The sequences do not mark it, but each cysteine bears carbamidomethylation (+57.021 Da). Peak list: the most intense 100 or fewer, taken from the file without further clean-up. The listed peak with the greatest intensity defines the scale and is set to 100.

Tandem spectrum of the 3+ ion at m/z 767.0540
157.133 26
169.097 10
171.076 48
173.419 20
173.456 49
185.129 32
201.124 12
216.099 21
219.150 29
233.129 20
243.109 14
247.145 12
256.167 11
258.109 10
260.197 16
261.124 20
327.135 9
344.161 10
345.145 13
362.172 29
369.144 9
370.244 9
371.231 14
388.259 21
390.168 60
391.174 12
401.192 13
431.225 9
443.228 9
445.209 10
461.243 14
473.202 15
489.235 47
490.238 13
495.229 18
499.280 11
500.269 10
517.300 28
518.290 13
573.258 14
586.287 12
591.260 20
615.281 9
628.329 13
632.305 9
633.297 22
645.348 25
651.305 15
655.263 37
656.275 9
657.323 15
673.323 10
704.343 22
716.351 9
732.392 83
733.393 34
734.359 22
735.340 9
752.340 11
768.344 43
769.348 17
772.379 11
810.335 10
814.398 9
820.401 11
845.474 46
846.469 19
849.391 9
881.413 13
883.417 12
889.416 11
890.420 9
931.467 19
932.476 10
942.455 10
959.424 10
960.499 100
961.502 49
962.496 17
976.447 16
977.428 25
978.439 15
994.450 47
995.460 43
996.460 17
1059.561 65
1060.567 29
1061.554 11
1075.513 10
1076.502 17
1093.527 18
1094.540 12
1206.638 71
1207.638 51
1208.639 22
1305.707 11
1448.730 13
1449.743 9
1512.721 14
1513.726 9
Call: LATDSYTNQVFVDLSQEQIK
ID confidence: 99%
Calculated mass: 2298.1380 Da
Mass error: +1.0 ppm
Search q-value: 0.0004
Observed mass: 2298.140 Da
Stretches of unproven order: L1-A2, T3-Y6, N8-Q9, I19-K20
Annotated peaks: 960.499 y8; 732.392 y6; 1206.638 y10; 1059.561 y9; 1207.638 y10 13C; 961.502 y8 13C; 994.450 b9; 845.474 y7; 995.460 b9 13C; 733.393 y6 13C; 185.129 b2; 219.150 internal VF-CO; 1060.567 y9 13C; 362.172 internal FVD; 517.300 y4; 157.133 a2; 645.348 y5; 977.428 b9-NH3; 633.297 b6-H2O; 1208.639 y10 13C2; 388.259 y3; 216.099 internal TN; 1093.527 b10; 996.460 b9 13C2; 1076.502 b10-NH3; 976.447 b9-H2O; 260.197 y2; 978.439 b9-NH3 13C; 473.202 internal SQEQ; 651.305 b6; 371.231 y3-NH3; 461.243 internal VFVD; 243.109 internal NQ; 628.329 y5-NH3; 201.124 internal LS; 247.145 internal VF; 1094.540 b10 13C; 499.280 y4-H2O; 752.340 b7; 1305.707 y11; 258.109 internal QE; 500.269 y4-NH3; 1075.513 b10-H2O; 370.244 y3-H2O; 443.228 internal TNQV

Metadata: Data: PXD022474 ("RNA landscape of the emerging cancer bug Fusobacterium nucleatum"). The sample was obtained from Fusobacterium nucleatum subsp. nucleatum ATCC 23726. The sample: strain: ATCC 23726. Proteolysis: trypsin. Fragmentation was carried out by HCD, with Orbitrap Fusion as the instrument.